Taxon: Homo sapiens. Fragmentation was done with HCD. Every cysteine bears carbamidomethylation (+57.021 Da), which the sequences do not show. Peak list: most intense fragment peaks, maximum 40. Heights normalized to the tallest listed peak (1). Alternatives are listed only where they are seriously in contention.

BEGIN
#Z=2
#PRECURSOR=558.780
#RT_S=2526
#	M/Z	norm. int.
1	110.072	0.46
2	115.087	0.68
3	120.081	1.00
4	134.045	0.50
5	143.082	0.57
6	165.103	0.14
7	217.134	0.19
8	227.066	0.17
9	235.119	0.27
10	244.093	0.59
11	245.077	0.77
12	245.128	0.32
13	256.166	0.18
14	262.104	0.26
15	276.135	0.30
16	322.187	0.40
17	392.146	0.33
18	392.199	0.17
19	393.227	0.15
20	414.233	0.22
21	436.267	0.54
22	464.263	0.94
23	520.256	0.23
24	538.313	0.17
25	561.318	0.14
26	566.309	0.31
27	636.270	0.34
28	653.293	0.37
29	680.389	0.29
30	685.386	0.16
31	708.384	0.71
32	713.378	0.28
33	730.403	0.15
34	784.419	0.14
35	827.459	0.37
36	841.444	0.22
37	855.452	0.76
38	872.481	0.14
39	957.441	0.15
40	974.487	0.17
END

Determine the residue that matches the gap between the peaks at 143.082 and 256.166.
Peak-to-peak difference 113.084; matches leucine or isoleucine (L/I), residue mass 113.084.

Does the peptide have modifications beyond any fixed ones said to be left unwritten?
No modifications to list.

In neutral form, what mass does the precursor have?
1115.545 Da [(m/z − 1.00728) × 2].

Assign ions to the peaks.
134.045 is y1 +D, 262.104 is y2 +Q, 653.293 is y5 +PFF, 143.082 is b2 +AA, 256.166 is b3 +L, 464.263 is b5 +AH, 561.318 is b6 +P, 708.384 is b7 +F, 855.452 is b8 +F, 244.093 is y2-H2O, 245.077 is y2-NH3, 392.146 is y3-NH3, 636.270 is y5-NH3, 957.441 is y8-NH3, 115.087 is a2, 436.267 is a5, 680.389 is a7, 827.459 is a8, 217.134 is internal-PF-CO, 235.119 is internal-HP, 245.128 is internal-PF, 276.135 is internal-FQ, 322.187 is internal-LAH, 392.199 is internal-PFF, 393.227 is internal-ALAH, 520.256 is internal-PFFQ, 110.072 is Imm-H, 120.081 is Imm-F

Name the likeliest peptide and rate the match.
AALAHPFFQD
Probability: 0.99

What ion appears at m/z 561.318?
m/z 561.318 is labelled b6, which refers to the first 6 residues (AALAHP), charge 1+.

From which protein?
Cyclin-dependent kinase 2 (CDK2, P24941), residues 279 to 288.

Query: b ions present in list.
b2, b3, b5, b6, b7 and b8.